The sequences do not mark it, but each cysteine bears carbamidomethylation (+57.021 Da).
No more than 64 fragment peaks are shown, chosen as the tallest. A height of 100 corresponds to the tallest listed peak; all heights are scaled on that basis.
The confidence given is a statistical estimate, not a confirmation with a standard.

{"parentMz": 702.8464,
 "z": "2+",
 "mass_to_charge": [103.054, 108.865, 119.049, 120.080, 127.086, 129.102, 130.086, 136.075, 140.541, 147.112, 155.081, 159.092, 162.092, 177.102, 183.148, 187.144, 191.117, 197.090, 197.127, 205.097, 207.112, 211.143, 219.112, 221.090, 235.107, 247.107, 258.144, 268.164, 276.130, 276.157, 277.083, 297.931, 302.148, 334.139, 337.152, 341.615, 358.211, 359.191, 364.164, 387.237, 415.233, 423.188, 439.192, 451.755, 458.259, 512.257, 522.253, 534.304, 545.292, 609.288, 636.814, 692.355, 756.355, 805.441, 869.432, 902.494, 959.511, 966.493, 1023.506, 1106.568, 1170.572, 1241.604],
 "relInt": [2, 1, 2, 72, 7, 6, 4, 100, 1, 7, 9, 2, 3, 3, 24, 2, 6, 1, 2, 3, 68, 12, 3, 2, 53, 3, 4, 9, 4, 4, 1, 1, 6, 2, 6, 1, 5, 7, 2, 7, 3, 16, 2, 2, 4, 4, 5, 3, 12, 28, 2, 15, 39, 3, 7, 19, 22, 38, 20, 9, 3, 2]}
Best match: YAFGPLFSVM(ox)EK (99%)
Formula: C67H97N13O18S; Calculated monoisotopic mass: 1403.6795 Da; Mass error: -0.9 ppm; Explained intensity: 91%; Precursor neutral mass: 1403.678 Da; Residues the ladder does not order: none
Fragment matches: [(136.075, "imm. Y"), (120.080, "imm. F"), (207.112, "a2+"), (235.107, "b2+"), (756.355, "y6+"), (966.493, "y8+"), (609.288, "y5+"), (183.148, "int(PL-CO)"), (959.511, "y9-CH4SO+"), (1023.506, "y9+"), (902.494, "y8-CH4SO+"), (423.188, "y3+"), (692.355, "y6-CH4SO+"), (211.143, "int(PL)"), (155.081, "int(GP)"), (268.164, "int(GPL)"), (127.086, "int(GP-CO)"), (869.432, "y7+"), (359.191, "y3-CH4SO+"), (147.112, "y1+"), (191.117, "int(AF-CO)"), (129.102, "y1-H2O+"), (302.148, "int(FGP)"), (522.253, "y4+"), (358.211, "int(PLF)"), (512.257, "y9++"), (130.086, "y1-NH3+"), (276.157, "y2+"), (258.144, "y2-H2O+"), (458.259, "y4-CH4SO+"), (276.130, "int(AFG)"), (1170.572, "y10+"), (415.233, "int(FGPL)"), (219.112, "int(AF)"), (177.102, "int(FG-CO)"), (247.107, "int(VM(ox))"), (205.097, "int(FG)"), (805.441, "y7-CH4SO+"), (439.192, "b4+"), (334.139, "int(SVM(ox))"), (1241.604, "y11+"), (364.164, "b3-H2O+"), (277.083, "int(M(ox)E)")]

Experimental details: Enzyme: trypsin. Instrument used: Q Exactive. Fragment m/z values are singly charged equivalents where a charge could be assigned, and as recorded otherwise.